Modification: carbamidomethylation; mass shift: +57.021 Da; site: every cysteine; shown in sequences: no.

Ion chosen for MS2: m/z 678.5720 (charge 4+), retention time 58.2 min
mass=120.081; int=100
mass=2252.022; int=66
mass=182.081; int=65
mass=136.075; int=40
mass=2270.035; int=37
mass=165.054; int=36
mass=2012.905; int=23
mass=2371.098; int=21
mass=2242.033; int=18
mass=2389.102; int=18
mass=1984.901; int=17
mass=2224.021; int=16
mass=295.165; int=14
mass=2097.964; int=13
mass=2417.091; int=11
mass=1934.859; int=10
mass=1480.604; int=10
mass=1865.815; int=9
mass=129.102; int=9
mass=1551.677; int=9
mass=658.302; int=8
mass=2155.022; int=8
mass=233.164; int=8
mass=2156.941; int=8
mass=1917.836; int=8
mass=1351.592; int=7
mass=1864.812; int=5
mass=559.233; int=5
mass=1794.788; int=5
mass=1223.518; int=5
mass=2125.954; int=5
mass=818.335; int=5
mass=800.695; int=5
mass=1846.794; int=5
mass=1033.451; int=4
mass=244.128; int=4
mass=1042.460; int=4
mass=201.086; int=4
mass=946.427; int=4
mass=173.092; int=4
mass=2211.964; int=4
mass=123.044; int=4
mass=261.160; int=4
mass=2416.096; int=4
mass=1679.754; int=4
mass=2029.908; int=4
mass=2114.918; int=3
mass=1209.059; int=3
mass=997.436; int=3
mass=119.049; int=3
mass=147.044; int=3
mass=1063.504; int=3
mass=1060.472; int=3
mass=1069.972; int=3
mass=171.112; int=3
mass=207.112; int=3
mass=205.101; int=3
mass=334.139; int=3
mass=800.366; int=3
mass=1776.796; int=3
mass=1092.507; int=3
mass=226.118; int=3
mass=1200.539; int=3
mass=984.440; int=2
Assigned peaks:
182.081,y1
295.165,y2
201.086,b2
559.233,b5
658.302,b6
818.335,b7
946.427,b8
1060.472,b9
1223.518,b10
1351.592,b11
1551.677,b13
1679.754,b14
1794.788,b15
1865.815,b16
2012.905,b17
2125.954,b18
1063.504,b18++
2270.035,b20
2417.091,b21
1209.059,b21++
1042.460,b9-H2O
1776.796,b15-H2O
2252.022,b20-H2O
1200.539,b21-NH3++
173.092,a2
1984.901,a17
2242.033,a20
2389.102,a21
171.112,int. LG
233.164,int. FL-CO
244.128,int. DK
261.160,int. FL
334.139,int. DAF
120.081,imm. F
136.075,imm. Y
Rank 1: AEDKDVCKNYQEAKDAFLGSFLY, firm, 99%
Molecular formula: C121H179N29O40S; Intensity explained: 72%; Bonds covered: 17 of 22; Species: Bos taurus; Measured neutral mass: 2710.259 Da

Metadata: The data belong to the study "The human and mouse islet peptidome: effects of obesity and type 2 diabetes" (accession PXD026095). Species in the dataset: Homo sapiens and Mus musculus. Undigested sample; no protease applied. MS/MS acquired on Q Exactive.